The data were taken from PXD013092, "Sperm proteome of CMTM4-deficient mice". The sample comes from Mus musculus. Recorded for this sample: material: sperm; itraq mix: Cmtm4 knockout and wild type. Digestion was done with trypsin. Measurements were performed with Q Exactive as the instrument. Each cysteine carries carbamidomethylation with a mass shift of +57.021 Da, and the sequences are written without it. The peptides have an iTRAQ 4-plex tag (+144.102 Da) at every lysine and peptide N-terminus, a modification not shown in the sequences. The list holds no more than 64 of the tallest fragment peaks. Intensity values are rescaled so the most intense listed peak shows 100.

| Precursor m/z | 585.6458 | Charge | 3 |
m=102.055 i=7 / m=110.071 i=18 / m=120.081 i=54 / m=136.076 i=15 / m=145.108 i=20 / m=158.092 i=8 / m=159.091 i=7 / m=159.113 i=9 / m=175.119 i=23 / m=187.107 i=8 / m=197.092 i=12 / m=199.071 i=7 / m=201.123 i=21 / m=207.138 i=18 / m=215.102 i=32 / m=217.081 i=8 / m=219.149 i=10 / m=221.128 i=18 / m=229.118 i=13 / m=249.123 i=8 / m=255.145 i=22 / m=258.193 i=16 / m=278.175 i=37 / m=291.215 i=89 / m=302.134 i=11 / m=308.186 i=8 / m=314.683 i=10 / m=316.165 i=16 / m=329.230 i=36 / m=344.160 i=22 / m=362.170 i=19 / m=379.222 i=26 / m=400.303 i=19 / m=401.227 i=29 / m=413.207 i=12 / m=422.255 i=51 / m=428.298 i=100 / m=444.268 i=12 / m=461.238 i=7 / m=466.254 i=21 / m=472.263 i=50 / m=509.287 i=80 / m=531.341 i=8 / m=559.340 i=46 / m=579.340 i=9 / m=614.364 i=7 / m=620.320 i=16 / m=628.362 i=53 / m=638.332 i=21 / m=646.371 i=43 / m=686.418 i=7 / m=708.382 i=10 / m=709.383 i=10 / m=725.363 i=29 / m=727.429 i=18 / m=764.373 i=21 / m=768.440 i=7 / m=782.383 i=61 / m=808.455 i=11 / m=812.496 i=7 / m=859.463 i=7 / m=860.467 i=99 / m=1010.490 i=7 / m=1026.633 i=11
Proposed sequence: LAVMSVDLGSESMK
Confidence in the match: 99%
Mods: only the fixed ones
Chemical formula: C69[13C]6H131N17[15N]2O24S2
Monoisotopic mass: 1753.9198 Da
Matched intensity: 64%
Bond coverage: 13 of 13
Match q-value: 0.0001
Neutral mass: 1753.916 Da
Termini: one end was not made by the enzyme
Assigned peaks: y(1) = 291.215 | y(2) = 422.255 | y(3) = 509.287 | y(3)++ = 255.145 | y(4) = 638.332 | y(5) = 725.363 | y(6) = 782.383 | y(8) = 1010.490 | b(1) = 258.193 | b(2) = 329.230 | b(3) = 428.298 | b(4) = 559.340 | b(5) = 646.371 | b(7) = 860.467 | y(4)-H2O = 620.320 | y(6)-H2O = 764.373 | b(5)-H2O = 628.362 | b(6)-H2O = 727.429 | a(3) = 400.303 | a(4) = 531.341 | internal SV-CO = 159.113 | internal SV = 187.107 | internal SE-H2O = 199.071 | internal DL-CO = 201.123 | internal VD = 215.102 | internal SE = 217.081 | internal DL = 229.118 | internal SVD = 302.134 | immonium E = 102.055 | whole tag = 145.108